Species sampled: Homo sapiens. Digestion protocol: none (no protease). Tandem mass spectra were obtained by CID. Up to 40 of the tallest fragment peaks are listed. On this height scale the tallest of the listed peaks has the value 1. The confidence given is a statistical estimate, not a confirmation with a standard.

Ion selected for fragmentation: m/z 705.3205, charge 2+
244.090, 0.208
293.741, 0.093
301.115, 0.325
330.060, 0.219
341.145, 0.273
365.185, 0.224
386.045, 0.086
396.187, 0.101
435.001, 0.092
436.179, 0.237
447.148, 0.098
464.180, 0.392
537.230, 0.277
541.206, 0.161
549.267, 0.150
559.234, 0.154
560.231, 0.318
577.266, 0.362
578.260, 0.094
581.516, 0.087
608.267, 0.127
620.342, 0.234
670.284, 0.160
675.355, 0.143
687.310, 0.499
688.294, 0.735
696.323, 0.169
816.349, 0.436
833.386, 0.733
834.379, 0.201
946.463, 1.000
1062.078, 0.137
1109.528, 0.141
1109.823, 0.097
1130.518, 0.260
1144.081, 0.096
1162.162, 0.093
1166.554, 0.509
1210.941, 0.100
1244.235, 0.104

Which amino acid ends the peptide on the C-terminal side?
K = lysine.

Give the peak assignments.
y3 +MSK (365.19), y5 +GD (537.23), y6 +A (608.27), y8 +QP (833.39), y9 +L (946.46), y10 +Y (1109.53), y11 +G (1166.55), b2 +NE (244.09), b3 +G (301.12), b4 +Y (464.18), b5 +L (577.27), y8-NH3 (816.35), b4-NH3 (447.15), b5-NH3 (560.23), b6-H2O (687.31), b6-NH3 (688.29), a4 (436.18), a5 (549.27), prec-H2O^2 (696.32), PAGD internal (341.15)

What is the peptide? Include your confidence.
{"NEGYLQPAGDMSK": 0.99}